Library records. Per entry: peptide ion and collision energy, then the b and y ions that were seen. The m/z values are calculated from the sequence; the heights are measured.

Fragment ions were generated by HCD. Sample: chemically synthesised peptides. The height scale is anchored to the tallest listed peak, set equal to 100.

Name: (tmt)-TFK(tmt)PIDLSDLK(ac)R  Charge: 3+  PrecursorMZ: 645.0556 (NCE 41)
175.119 68 y1+
331.218 33 b1+
345.224 7 y2+
418.276 58 b3++
458.309 95 y3+
478.286 19 b2+
523.344 15 b5++
573.336 10 y4+
580.858 100 b6++
637.400 12 b7++
660.367 18 y5+
680.916 10 b8++
728.440 9 y10++
738.429 92 b9++
773.452 75 y6+
794.971 7 b10++
801.974 12 y11++
835.544 5 b3+
880.024 11 b11++
1001.563 6 y8+
1098.615 53 y9+

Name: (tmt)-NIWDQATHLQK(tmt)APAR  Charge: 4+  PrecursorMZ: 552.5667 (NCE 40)
172.108 2 y3++
175.119 53 y1+
246.156 2 y2+
343.209 17 y3+
344.213 75 b1+
383.907 14 y8+++
386.256 18 y5++
414.246 14 y4+
417.589 3 y9+++
450.285 44 y6++
457.297 100 b2+
506.827 88 y7++
522.297 2 y12+++
575.356 49 y8++
584.323 2 y13+++
598.307 3 b8++
622.353 2 b12+++
625.880 42 y9++
643.377 32 b3+
661.399 27 y10++
718.878 2 b10++
725.428 14 y11++
758.403 87 b4+
771.504 4 y5+
782.941 12 y12++
875.981 4 y13++
886.462 27 b5+
899.562 12 y6+
957.499 14 b6+
1012.646 10 y7+
1058.547 11 b7+

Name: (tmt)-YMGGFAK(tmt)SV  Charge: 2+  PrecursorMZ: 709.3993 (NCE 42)
205.118 4 y2+
393.234 100 b1+
524.274 39 b2+
562.376 33 y3+
581.295 20 b3+
607.344 12 b7++
633.413 31 y4+
638.317 40 b4+
650.860 3 b8++
780.482 8 y5+
785.385 44 b5+
837.503 10 y6+
856.422 29 b6+
894.525 28 y7+
1025.565 23 y8+

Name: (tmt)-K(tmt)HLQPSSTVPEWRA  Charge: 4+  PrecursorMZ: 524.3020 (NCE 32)
294.218 1 b1++
322.548 15 b4+++
329.669 43 y5++
354.899 2 b5+++
362.747 9 b2++
383.910 7 b6+++
419.289 14 b3++
432.235 30 y3+
483.318 100 b4++
531.845 1 b5++
561.278 15 y4+
575.361 14 b6++
587.428 2 b1+
618.877 15 b7++
658.331 89 y5+
669.401 28 b8++
718.935 5 b9++
757.399 3 y6+
837.571 2 b3+
858.447 1 y7+
945.479 2 y8+
965.630 3 b4+
1129.564 1 y10+

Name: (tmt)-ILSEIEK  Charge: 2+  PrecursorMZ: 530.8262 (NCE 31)
147.113 39 y1+
276.155 26 y2+
343.254 9 b1+
389.239 13 y3+
456.338 8 b2+
543.370 9 b3+
672.413 100 b4+
718.398 4 y6+
785.497 57 b5+
914.540 46 b6+

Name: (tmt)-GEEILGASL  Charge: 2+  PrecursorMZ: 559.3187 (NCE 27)
132.102 14 y1+
219.134 98 y2+
347.193 7 y4+
460.277 9 y5+
545.277 14 b3+
658.361 68 b4+
771.445 67 b5+
828.466 73 b6+
899.504 100 b7+
986.536 11 b8+

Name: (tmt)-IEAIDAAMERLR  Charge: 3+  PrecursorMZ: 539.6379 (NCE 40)
175.119 36 y1+
222.656 15 y3++
287.177 2 y4++
288.203 8 y2+
343.254 14 b1+
352.697 4 y5++
388.216 7 y6++
423.734 100 y7++
444.304 9 y3+
472.297 36 b2+
481.248 4 y8++
537.790 2 y9++
543.334 63 b3+
573.308 8 y10++
637.830 8 y11++
656.418 14 b4+
665.355 8 b10++
704.387 5 y5+
721.897 4 b11++
771.445 51 b5+
775.424 5 y6+
842.482 10 b6+
846.461 7 y7+
913.519 6 b7+
961.488 4 y8+
1074.572 1 y9+
1145.609 1 y10+

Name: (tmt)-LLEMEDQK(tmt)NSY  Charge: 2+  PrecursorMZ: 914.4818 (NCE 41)
343.254 100 b1+
456.338 46 b2+
585.381 89 b3+
716.421 26 b4+
723.407 6 b8++
740.414 23 y4+
780.429 6 b9++
845.464 26 b5+
868.473 36 y5+
960.491 69 b6+
983.500 15 y6+
1088.550 16 b7+
1112.542 7 y7+
1243.583 11 y8+
1372.625 7 y9+
1485.709 6 y10+

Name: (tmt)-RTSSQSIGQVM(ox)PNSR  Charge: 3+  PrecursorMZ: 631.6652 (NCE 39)
175.119 22 y1+
237.127 9 y4++
262.151 4 y2+
331.195 9 b4++
395.224 17 b5++
438.740 61 b6++
473.247 61 y4+
495.283 22 b7++
523.793 30 b8++
587.823 100 b9++
620.282 13 y5+
637.357 43 b10++
710.874 9 b11++
719.350 9 y6+
876.474 9 b6+
904.431 9 y8+
1046.579 4 b8+
1174.638 4 b9+

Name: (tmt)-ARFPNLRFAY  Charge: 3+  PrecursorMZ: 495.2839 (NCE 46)
182.081 79 y1+
229.158 81 b2++
253.118 19 y2+
301.207 60 b1+
302.692 9 b3++
408.240 100 b5++
457.308 13 b2+
464.782 51 b6++
514.272 6 y8++
556.288 17 y4+
669.372 28 y5+
783.415 43 y6+
815.473 23 b5+
880.468 70 y7+
928.557 21 b6+
1027.536 17 y8+

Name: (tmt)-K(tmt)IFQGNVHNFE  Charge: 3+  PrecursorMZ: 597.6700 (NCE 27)
294.218 4 b1++
295.129 9 y2+
350.760 4 b2++
409.172 7 y3+
424.294 4 b3++
488.323 5 b4++
516.834 4 b5++
546.231 9 y4+
573.855 49 b6++
623.390 100 b7++
691.919 39 b8++
748.941 7 b9++
1245.772 4 b7+

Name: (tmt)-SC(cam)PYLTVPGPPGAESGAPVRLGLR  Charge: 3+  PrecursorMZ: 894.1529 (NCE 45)
175.119 28 y1+
288.203 2 y2+
317.202 28 b1+
345.224 5 y3+
405.769 2 y7++
441.288 3 y8++
458.309 8 y4+
477.233 100 b2+
513.314 5 y10++
574.286 10 b3+
613.354 2 y12++
690.391 10 y14++
737.349 73 b4+
738.918 7 y15++
767.428 5 y16++
810.531 3 y7+
815.955 9 y17++
850.433 37 b5+
938.589 2 y9+
951.481 25 b6+
1025.621 4 y10+
1050.549 5 b7+
1154.664 2 y11+
1204.623 3 b9+
1379.775 4 y14+